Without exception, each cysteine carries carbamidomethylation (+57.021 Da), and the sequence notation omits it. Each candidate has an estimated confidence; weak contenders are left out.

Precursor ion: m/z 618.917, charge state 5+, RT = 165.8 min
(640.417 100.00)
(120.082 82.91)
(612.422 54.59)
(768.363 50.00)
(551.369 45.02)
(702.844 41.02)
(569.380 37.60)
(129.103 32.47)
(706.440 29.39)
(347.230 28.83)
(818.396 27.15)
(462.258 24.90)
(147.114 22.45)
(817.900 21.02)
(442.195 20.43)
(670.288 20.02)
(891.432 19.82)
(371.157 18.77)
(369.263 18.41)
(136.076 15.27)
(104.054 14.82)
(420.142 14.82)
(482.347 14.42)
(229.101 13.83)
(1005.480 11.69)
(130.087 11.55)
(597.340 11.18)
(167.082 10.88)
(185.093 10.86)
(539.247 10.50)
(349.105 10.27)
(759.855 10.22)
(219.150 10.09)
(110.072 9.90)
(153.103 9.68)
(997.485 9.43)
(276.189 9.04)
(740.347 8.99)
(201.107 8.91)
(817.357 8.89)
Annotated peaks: 147.11 (y1); 347.23 (y3); 462.26 (y4); 740.35 (y6); 997.49 (y8); 702.84 (y12 2+); 768.36 (y13 2+); 817.90 (y14 2+); 891.43 (y15 2+); 1005.48 (y17 2+); 369.26 (b3); 482.35 (b4); 569.38 (b5); 640.42 (b6); 129.10 (y1-H2O); 130.09 (y1-NH3); 759.86 (y13-NH3 2+); 551.37 (b5-H2O); 276.19 (b5-H2O 2+); 612.42 (a6); 167.08 (internal-PS-H2O); 185.09 (internal-PS); 201.11 (internal-PM-CO); 229.10 (internal-PM); 371.16 (internal-PSAD); 442.20 (internal-PSADA); 539.25 (internal-PSADAP); 104.05 (M immonium); 110.07 (H immonium); 120.08 (F immonium); 136.08 (Y immonium); 818.40 (y14 2+ isotope)
Suggested sequence: RVIISAPSADAPMFVMGVNHEKYDN(deam)SLK
ID confidence: 0.99
Mods: deamidation on N25 | Molecular formula: C136H216N36O42S2 | Monoisotopic mass: 3089.5314 Da | Intensity explained: 88% | Taxon: Homo sapiens | Precursor neutral mass: 3089.549 Da

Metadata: The biological material was derived from Homo sapiens. The sample: material: cell line; strain: IOSE397. The protease here was trypsin. Dissociation method: HCD.